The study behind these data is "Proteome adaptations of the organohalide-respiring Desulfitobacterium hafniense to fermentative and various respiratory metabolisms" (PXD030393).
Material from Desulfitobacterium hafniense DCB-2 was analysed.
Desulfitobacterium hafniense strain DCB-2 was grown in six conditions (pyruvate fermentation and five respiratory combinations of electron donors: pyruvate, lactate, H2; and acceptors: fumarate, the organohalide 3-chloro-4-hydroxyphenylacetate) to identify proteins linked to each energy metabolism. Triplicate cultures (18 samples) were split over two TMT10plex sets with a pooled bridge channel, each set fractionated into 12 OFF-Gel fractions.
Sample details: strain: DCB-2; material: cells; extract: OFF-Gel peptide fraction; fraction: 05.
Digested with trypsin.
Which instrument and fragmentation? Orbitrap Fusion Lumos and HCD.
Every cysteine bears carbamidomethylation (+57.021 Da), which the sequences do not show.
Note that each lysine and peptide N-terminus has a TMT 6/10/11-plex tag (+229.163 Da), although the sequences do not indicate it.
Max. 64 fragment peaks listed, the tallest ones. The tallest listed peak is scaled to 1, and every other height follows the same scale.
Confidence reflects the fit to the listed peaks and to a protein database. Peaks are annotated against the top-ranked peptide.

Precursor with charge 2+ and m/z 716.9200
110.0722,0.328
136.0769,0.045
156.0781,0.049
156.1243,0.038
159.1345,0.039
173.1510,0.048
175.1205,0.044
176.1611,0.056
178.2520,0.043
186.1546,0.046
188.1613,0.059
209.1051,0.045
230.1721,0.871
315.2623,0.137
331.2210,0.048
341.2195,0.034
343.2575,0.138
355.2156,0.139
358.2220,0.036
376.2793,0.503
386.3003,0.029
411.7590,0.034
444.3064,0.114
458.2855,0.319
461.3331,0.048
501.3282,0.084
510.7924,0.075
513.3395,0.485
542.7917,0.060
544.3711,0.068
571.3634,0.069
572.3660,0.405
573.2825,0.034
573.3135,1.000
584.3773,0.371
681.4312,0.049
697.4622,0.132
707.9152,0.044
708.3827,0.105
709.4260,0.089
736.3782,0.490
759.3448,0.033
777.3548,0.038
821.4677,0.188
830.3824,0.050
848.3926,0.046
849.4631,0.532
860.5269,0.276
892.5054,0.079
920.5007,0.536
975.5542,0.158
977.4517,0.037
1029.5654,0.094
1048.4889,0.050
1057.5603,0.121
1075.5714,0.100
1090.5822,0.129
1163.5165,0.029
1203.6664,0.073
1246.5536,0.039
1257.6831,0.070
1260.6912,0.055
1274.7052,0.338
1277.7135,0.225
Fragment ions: 573.3135 (b_3); 230.1721 (whole tag); 920.5007 (b_6); 849.4631 (b_5); 376.2793 (y_1); 736.3782 (b_4); 513.3395 (y_2); 584.3773 (y_3); 110.0722 (H immonium); 458.2855 (b_2); 860.5269 (y_5); 821.4677 (a_5); 975.5542 (y_6); 343.2575 (b_1); 315.2623 (a_1); 697.4622 (y_4); 1090.5822 (y_7); 1057.5603 (b_7); 708.3827 (a_4); 1029.5654 (a_7); 892.5054 (a_6); 136.0769 (Y immonium); 209.1051 (int. AH); 707.9152 (prec-H2O 2+)
First choice: LDDYLAHK
Est. probability: 99%
Modified residues: only the fixed ones
Calculated mass: 1431.8128 Da
Intensity explained: 70%
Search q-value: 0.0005
Protein match: NADH dehydrogenase (Quinone) (Dhaf_1397, B8FNS8)
Location: 132-139
Species: Desulfitobacterium hafniense
Neutral mass: 1431.825 Da